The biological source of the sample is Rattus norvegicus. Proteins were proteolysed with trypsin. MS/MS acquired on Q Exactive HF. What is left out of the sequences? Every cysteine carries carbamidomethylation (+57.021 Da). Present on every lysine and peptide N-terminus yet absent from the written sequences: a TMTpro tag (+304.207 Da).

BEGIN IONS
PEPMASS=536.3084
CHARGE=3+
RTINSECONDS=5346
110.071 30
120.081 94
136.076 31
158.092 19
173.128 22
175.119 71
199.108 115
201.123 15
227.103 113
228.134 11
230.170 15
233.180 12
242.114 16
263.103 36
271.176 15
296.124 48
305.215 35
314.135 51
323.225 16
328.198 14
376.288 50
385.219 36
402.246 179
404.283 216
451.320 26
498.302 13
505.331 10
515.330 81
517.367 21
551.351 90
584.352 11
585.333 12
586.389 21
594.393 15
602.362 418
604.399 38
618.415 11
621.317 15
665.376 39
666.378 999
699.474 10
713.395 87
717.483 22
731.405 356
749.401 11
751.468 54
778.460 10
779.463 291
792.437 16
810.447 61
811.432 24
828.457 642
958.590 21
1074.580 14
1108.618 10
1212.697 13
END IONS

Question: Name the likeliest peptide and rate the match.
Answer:
1. VFDLPESLGGIR | 99%

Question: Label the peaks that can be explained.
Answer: 120.081 Imm-F; 158.092 y1-NH3; 173.128 int(SL-CO); 175.119 y1; 199.108 int(PE-CO); 201.123 int(SL); 227.103 int(PE); 228.134 int(LGG); 263.103 int(FD); 271.176 y2-NH3; 296.124 int(PES-H2O); 305.215 whole tag; 314.135 int(PES); 328.198 y3-NH3; 376.288 a1; 385.219 y4-NH3; 402.246 y4; 404.283 b1; 498.302 y5-NH3; 515.330 y5; 551.351 b2; 584.352 y6-H2O; 585.333 y6-NH3; 602.362 y6; 666.378 b3; 713.395 y7-H2O; 731.405 y7; 751.468 a4; 779.463 b4; 810.447 y8-H2O; 811.432 y8-NH3; 828.457 y8; 1074.580 b7-H2O

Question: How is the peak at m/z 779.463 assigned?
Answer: m/z 779.463 is assigned as b4, that is, the first 4 residues (VFDL), charge 1+.

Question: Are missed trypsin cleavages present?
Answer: Missed sites: 0.